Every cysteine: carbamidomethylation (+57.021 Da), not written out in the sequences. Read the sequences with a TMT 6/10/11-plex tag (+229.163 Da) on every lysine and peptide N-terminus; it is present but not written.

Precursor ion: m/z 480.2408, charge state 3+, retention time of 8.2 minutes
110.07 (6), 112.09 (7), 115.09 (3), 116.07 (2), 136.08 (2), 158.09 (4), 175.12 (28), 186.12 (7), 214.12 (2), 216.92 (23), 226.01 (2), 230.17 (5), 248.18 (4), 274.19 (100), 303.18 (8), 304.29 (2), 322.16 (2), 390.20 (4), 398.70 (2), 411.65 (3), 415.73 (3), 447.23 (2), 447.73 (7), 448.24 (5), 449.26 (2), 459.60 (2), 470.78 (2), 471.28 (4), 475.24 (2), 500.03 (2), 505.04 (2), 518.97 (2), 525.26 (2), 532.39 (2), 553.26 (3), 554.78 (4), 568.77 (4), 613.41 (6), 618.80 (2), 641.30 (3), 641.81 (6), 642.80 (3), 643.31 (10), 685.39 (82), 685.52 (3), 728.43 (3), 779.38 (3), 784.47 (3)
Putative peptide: CYSRPNEQR 99%
Modifications: only the fixed ones; Molecular formula: C56[13C]4H96N19[15N]O19S; Calculated monoisotopic mass: 1437.6986 Da; Backbone bonds with an ion: 6 of 8; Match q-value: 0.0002; From protein: Transmembrane protein 184B (Tmem184b, A0A0G2K0C2); Protein positions: 71-79; Species: Rattus norvegicus
Annotated peaks: 112.09 = R-NH3 immonium | 136.08 = Y immonium | 158.09 = y1-NH3 | 175.12 = y1 | 230.17 = intact tag | 303.18 = y2 | 322.16 = y5²⁺ | 390.20 = b1 | 398.70 = b4²⁺ | 447.23 = b5²⁺ | 525.26 = y8²⁺ | 553.26 = b2 | 568.77 = b7²⁺ | 643.31 = y5 | 779.38 = b4-NH3

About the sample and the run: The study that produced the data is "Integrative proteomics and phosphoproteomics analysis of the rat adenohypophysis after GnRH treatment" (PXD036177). Sample origin: Rattus norvegicus. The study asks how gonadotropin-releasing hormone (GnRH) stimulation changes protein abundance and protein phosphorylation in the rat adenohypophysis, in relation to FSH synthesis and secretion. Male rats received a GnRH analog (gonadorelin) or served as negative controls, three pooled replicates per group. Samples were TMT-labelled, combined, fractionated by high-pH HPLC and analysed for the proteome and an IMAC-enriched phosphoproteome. Recorded for this sample: material: adenohypophysis; multiplexed conditions: negative control and GnRH (gonadorelin) treated. The digesting enzyme was trypsin. Note that the data were acquired on Q Exactive HF with HCD fragmentation.